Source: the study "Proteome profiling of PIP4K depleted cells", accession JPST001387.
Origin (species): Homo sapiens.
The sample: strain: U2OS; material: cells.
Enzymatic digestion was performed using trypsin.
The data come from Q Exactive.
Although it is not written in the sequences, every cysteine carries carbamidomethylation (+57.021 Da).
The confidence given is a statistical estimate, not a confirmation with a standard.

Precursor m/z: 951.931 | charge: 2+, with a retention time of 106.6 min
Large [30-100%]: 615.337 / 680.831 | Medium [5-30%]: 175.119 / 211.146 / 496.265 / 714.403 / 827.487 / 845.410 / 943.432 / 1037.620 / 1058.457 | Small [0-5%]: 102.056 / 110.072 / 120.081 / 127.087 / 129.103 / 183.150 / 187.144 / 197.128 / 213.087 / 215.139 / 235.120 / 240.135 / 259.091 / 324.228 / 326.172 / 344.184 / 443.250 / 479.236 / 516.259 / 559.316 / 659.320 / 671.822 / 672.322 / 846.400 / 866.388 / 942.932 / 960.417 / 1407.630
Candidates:
1) GPSWDPFRDWYPHSR, fairly confident
Elemental formula: C89H115N25O23 | Theoretical neutral mass: 1901.8598 Da | Protein: Heat shock protein beta-1 (HSPB1, P04792) | Order not shown by the fragments: G1-D5, P6-R8, P12-S14
Labelled peaks: 175.119 y1, 496.265 y4, 659.320 y5, 845.410 y6, 960.417 y7, 680.831 y10++, 943.432 b8, 1058.457 b9, 1407.630 b11, 479.236 y4-NH3, 671.822 y10-H2O++, 672.322 y10-NH3++, 866.388 y13-NH3++, 127.087 a2, 942.932 prec-H2O++, 213.087 int. DP, 235.120 int. PH, 516.259 int. DPFR, 110.072 imm H, 120.081 imm F